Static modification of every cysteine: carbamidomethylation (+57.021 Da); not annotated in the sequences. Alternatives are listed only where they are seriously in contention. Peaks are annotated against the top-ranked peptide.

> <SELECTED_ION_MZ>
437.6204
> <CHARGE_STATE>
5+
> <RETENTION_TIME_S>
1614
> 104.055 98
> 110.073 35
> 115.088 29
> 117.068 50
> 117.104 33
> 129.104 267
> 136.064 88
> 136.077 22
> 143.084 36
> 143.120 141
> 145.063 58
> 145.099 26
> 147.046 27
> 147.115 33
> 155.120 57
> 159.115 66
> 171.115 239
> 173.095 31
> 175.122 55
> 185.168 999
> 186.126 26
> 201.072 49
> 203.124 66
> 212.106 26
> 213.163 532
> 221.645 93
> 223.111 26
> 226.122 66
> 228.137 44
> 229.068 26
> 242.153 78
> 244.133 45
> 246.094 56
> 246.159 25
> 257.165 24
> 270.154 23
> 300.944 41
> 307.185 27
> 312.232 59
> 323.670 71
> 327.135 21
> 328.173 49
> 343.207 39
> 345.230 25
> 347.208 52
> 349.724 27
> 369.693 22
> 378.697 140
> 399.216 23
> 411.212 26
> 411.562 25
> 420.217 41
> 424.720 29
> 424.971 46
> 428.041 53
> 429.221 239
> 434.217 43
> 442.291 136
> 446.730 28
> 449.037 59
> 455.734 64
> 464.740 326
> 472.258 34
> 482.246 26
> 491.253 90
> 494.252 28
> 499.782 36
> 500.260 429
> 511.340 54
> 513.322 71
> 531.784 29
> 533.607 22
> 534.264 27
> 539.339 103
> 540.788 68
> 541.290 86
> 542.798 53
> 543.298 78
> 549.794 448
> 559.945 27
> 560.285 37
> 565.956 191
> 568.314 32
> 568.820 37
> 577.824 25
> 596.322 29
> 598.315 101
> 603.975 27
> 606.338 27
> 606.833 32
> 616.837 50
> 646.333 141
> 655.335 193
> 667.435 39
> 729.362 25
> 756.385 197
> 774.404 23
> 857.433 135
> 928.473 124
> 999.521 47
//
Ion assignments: 175.122 (y1 +R), 345.230 (y3 +IG), 221.645 (y4 2+ +P), 513.322 (y5 +A), 257.165 (y5 2+), 349.724 (y7 2+ +GK), 499.782 (y11 2+), 568.314 (y12 2+ +H), 616.837 (y13 2+ +P), 411.562 (y13 3+), 533.607 (y16 3+ +NDH), 565.956 (y17 3+ +P), 603.975 (y18 3+ +N), 145.063 (b2 +GS), 244.133 (b3 +V), 226.122 (b3-H2O), 117.068 (a2), 434.217 (prec-NH3 5+), 104.055 (imm. M), 110.073 (imm. H), 568.820 (y12 2+ isotope)
First choice: GSVMNPNDHPHGGGEGKAPIGR [strong, 90%]
Formula: C90H142N32O30S | Calculated monoisotopic mass: 2183.0290 Da | Bond coverage: 13 of 21 | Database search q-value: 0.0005

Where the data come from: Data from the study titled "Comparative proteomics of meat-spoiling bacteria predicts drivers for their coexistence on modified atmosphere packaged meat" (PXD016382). The sample: material: bacterial cells; medium: meat simulation medium; time: exponential growth phase. The enzyme used for digestion was trypsin. MS/MS on Q Exactive HF-X, fragmentation by HCD.